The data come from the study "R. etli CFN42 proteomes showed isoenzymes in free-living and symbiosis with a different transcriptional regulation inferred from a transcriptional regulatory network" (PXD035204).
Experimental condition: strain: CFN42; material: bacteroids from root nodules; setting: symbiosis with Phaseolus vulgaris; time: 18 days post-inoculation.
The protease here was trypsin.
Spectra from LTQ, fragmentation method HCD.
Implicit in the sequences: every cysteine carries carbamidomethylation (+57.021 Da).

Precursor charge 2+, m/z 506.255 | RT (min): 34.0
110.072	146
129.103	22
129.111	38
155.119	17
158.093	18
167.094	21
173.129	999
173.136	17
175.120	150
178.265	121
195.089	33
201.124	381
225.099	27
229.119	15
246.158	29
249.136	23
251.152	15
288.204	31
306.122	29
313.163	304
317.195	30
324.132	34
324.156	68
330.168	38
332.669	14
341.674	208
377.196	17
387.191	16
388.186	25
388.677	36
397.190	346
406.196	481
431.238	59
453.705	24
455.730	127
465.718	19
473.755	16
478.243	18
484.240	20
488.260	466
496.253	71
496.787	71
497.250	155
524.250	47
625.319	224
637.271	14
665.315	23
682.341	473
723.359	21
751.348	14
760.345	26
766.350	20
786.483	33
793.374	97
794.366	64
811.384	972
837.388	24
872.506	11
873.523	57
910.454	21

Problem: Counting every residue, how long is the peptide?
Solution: The peptide is 10 residues long.

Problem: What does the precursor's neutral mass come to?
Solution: Take the m/z, subtract 1.00728, multiply what remains by 2, and you get 1010.495 Da.

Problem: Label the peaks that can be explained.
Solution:
| m/z | ion |
|---|---|
| 173.13 | a2 |
| 811.38 | y8 |
| 406.20 | y8++ |
| 682.34 | y7 |
| 488.26 | y5 |
| 201.12 | b2 |
| 397.19 | y8-H2O++ |
| 313.16 | y6++ |
| 625.32 | y6 |
| 341.67 | y7++ |
| 497.25 | precursor-H2O++ |
| 175.12 | y1 |
| 110.07 | immonium H |
| 455.73 | y9++ |
| 793.37 | y8-H2O |
| 496.25 | a5 |
| 431.24 | y4 |
| 524.25 | b5 |
| 330.17 | b3 |
| 324.13 | internal-EGH |
| 195.09 | internal-GH |
| 317.20 | y3 |
| 246.16 | y2 |
| 306.12 | internal-EGH-H2O |
| 837.39 | b9 |
| 665.32 | y7-NH3 |
| 910.45 | y9 |
| 167.09 | internal-GH-CO |
| 766.35 | b8 |
| 158.09 | y1-NH3 |
| 387.19 | b4 |
| 229.12 | internal-VE |

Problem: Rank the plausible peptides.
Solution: TVEGHGNAAR
P(correct): 0.99

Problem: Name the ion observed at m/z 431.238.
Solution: The signal at m/z 431.238 corresponds to y4, namely the last 4 residues (NAAR), charge 1+.